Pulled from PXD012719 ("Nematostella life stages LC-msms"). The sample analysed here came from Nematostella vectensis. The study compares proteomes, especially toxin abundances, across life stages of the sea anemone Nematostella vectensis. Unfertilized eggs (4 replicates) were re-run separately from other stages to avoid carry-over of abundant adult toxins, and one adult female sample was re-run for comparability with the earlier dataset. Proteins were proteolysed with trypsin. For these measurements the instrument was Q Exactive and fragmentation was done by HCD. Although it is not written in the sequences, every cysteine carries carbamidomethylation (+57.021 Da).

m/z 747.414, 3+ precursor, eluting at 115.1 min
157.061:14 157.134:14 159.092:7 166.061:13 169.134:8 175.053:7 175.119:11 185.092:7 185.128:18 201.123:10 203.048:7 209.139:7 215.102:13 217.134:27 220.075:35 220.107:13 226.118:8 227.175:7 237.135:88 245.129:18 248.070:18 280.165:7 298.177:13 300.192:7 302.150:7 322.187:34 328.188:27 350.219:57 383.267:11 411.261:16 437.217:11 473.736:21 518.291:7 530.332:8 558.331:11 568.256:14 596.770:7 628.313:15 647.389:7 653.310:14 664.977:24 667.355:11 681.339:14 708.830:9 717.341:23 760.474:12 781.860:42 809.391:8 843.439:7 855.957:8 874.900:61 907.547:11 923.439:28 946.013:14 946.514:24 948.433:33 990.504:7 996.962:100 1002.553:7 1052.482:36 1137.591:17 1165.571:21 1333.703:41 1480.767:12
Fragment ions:
| m/z | ion |
|---|---|
| 518.291 | y4 |
| 990.504 | y8 |
| 1137.591 | y9 |
| 1333.703 | y11 |
| 667.355 | y11++ |
| 1480.767 | y12 |
| 946.013 | y16++ |
| 1002.553 | y17++ |
| 237.135 | b2 |
| 350.219 | b3 |
| 647.389 | b6 |
| 760.474 | b7 |
| 907.547 | b8 |
| 209.139 | a2 |
| 280.165 | internal-IPS-H2O |
| 298.177 | internal-IPS |
| 411.261 | internal-IPSL |
| 558.331 | internal-PSLLF |
| 946.514 | y16++ iso1 |
Peptide call: VHIPSLLFPVFEETIKNEK (high)
Modifications: none
Formula: C106H166N24O29
Bonds covered: 8 of 18
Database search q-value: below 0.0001
Precursor neutral mass: 2239.220 Da